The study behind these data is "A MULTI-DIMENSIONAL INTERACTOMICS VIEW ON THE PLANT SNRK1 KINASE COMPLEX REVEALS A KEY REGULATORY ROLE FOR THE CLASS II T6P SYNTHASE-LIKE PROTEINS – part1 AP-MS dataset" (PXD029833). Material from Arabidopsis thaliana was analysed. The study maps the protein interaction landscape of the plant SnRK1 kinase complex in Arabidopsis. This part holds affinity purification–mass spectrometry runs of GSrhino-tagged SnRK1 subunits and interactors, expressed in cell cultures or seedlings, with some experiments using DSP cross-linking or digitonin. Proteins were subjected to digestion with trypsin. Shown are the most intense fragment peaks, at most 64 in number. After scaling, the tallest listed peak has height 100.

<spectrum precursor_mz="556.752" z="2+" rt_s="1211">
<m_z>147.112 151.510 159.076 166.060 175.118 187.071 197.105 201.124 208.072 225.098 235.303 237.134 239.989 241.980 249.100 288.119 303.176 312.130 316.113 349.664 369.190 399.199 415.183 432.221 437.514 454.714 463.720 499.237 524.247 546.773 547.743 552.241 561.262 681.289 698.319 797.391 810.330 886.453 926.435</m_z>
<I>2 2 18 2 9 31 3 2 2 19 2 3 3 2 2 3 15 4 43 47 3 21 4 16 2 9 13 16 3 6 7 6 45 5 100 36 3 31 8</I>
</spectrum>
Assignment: DAEVHEEQR [very high]
PTMs: none
Intensity explained: 84%
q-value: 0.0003
Termini: one end was not made by the enzyme
Order not shown by the fragments: none
Peak identities: 159.076 = a2, 175.118 = y1, 187.071 = b2, 237.134 = VH internal, 288.119 = a3, 303.176 = y2, 316.113 = b3, 349.664 = y5^2, 399.199 = y6^2, 415.183 = b4, 432.221 = y3, 454.714 = y7-H2O^2, 463.720 = y7^2, 499.237 = y8^2, 524.247 = a5, 547.743 = prec-H2O^2, 552.241 = b5, 561.262 = y4, 681.289 = b6, 698.319 = y5, 797.391 = y6, 810.330 = b7, 926.435 = y7